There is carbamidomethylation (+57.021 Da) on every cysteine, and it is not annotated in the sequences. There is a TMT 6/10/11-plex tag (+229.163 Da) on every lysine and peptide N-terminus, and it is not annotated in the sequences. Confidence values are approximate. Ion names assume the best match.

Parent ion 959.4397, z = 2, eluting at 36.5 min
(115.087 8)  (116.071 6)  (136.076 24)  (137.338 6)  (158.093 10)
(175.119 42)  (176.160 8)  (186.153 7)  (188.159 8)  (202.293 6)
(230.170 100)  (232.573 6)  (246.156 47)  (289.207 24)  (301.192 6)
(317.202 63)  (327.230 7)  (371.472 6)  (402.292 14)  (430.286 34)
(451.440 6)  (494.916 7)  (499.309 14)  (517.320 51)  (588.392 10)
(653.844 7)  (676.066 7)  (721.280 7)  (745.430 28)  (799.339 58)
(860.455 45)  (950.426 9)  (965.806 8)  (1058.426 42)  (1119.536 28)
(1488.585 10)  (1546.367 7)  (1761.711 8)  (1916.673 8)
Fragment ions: [(136.076, "imm Y"), (158.093, "y1-NH3"), (175.119, "y1"), (230.170, "cleaved tag"), (246.156, "y2"), (289.207, "a1"), (317.202, "b1"), (402.292, "a2"), (430.286, "b2"), (499.309, "b3-H2O"), (517.320, "b3"), (745.430, "b5"), (799.339, "y6"), (860.455, "b6"), (950.426, "parent-H2O²⁺"), (1058.426, "y9"), (1119.536, "b9"), (1488.585, "y13")]
Suggested sequence: SLSVEDSGDYTCEAR
Confidence in the match: 0.99
PTMs: only the fixed ones; Formula: C75[13C]4H125N20[15N]O32S; Calculated monoisotopic mass: 1916.8625 Da; Mass error: +1.2 ppm; Explained intensity: 81%; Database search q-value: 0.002; Source protein: Titin (Ttn, A2ASS6); Protein positions: 8255-8269; Observed mass: 1916.865 Da; Stretches of unproven order: V4-E5, S7-D9, Y10-E13

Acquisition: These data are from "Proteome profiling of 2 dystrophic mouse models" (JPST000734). The sample derives from Mus musculus. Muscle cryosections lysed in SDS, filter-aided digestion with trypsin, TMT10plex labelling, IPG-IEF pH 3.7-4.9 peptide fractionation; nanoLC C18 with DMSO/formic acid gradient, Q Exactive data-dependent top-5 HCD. Sample details: strain: C57BL/6 background; material: tibialis anterior muscle; health: mixed: healthy and Duchenne muscular dystrophy models; multiplexed genotypes: wild type, mdx, mdx52 (3 mice each); fraction: IEF fraction 06. Digested with trypsin. Setup: Q Exactive, HCD.